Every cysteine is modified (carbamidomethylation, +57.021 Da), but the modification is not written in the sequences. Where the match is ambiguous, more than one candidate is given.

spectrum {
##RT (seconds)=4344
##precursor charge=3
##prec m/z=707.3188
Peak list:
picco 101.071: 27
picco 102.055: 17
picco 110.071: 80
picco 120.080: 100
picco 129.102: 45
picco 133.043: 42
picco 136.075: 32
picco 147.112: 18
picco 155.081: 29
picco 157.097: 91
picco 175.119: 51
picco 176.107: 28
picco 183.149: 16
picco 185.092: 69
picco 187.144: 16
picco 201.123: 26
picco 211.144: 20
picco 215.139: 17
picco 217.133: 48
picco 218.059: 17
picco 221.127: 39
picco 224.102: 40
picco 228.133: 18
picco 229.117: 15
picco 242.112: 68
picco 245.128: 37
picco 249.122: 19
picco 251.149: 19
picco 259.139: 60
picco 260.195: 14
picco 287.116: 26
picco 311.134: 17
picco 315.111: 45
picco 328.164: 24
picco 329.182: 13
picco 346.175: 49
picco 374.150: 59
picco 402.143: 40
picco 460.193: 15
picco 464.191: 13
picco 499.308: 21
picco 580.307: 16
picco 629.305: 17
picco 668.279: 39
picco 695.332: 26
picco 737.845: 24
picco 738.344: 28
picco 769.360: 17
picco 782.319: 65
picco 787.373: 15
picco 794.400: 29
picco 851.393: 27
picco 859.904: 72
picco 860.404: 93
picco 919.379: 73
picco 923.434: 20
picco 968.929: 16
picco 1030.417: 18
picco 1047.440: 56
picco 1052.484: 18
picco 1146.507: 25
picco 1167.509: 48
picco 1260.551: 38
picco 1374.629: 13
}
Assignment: SPGCPFTLNVQHNGFCER
Chance of being right: 99%
Formula: C90H134N28O28S2
Monoisotopic mass: 2118.9364 Da
Mass error: -0.9 ppm
Backbone bonds with an ion: 12 of 17
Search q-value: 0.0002
Organism: Mus musculus
Neutral mass: 2118.935 Da
Identified fragments:
  175.119 y1
  464.191 y3
  668.279 y5
  782.319 y6
  919.379 y7
  460.193 y7(2+)
  1047.440 y8
  1146.507 y9
  1260.551 y10
  737.845 y12(2+)
  859.904 y14(2+)
  185.092 b2
  242.112 b3
  402.143 b4
  1030.417 y8-NH3
  851.393 y14-NH3(2+)
  224.102 b3-H2O
  157.097 a2
  374.150 a4
  155.081 internal-PG
  187.144 internal-TL-CO
  215.139 internal-TL
  217.133 internal-PF-CO
  218.059 internal-GC
  221.127 internal-FT-CO
  228.133 internal-LN
  245.128 internal-PF
  249.122 internal-FT
  315.111 internal-PGC
  328.164 internal-PFT-H2O
  329.182 internal-TLN
  346.175 internal-PFT
  101.071 Q immonium
  102.055 E immonium
  110.071 H immonium
  120.080 F immonium
  133.043 C(cam) immonium
  738.344 y12(2+)+i
  860.404 y14(2+)+i

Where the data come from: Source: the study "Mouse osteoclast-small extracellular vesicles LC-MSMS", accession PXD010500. Sample source (organism): Mus musculus. Proteomic profiling of small extracellular vesicles secreted by maturing osteoclasts differentiated from the mouse RAW264.7 cell line with RANKL and M-CSF. A single run of the vesicle fraction was analyzed to catalogue vesicle proteins. Recorded for this sample: strain: RAW264.7; material: small extracellular vesicles from maturing osteoclasts; treatment: RANKL 100 ng/mL and M-CSF 10 ng/mL; medium: alpha-MEM with 10% FBS; extract: 100,000 g pellet, tryptic digest. Proteolysis was carried out with trypsin. What were the spectra measured on? Q Exactive.